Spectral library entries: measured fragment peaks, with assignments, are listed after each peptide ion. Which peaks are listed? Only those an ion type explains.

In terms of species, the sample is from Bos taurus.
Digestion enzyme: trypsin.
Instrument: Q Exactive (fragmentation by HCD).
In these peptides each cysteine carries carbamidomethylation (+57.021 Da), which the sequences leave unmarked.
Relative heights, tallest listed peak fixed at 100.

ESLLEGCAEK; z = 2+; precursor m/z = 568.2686
147.113 | 33 y1; 189.087 | 16 a2; 199.072 | 25 b2-H2O; 217.082 | 15 b2; 258.145 | 19 y2-H2O; 276.156 | 16 y2; 312.156 | 32 b3-H2O; 330.166 | 10 b3
347.191 | 10 y3; 425.240 | 8 b4-H2O; 507.229 | 9 y4; 564.245 | 72 y5; 675.276 | 18 y6-H2O; 693.287 | 100 y6; 806.373 | 73 y7
Estimated probability: 99%

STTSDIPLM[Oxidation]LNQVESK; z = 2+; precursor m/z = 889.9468
147.113 | 6 y1; 171.077 | 5 b2-H2O; 189.088 | 4 b2; 211.143 | 3 IP internal; 234.145 | 8 y2; 272.124 | 8 b3-H2O; 286.104 | 7 TSD-H2O internal; 304.114 | 12 TSD internal
345.176 | 5 y3-H2O; 358.181 | 4 PLM[Oxidation] internal; 359.154 | 4 b4-H2O; 363.187 | 6 y3; 417.200 | 5 TSDI internal; 462.258 | 3 y4; 474.183 | 19 b5-H2O; 492.193 | 22 b5
577.286 | 6 a6; 587.269 | 11 b6-H2O; 587.809 | 18 y10^2+; 590.315 | 5 y5; 605.277 | 7 b6; 644.357 | 4 y11^2+; 704.353 | 8 y6; 713.359 | 3 PLM[Oxidation]LNQ internal
817.439 | 7 y7; 881.421 | 3 precursor-NH3^2+; 964.473 | 6 y8; 1077.544 | 4 y9; 1110.615 | 40 y10-CH4SO; 1157.593 | 5 y10-NH3; 1174.615 | 100 y10; 1287.695 | 5 y11
1402.716 | 3 y12
Estimated probability: 99%

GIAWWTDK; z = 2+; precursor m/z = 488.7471
143.118 | 100 a2; 147.113 | 19 y1; 159.091 | 41 imm W; 171.113 | 45 b2; 262.140 | 12 y2; 363.187 | 26 y3; 549.267 | 49 y4; 735.348 | 30 y5
806.383 | 78 y6
Estimated probability: 99%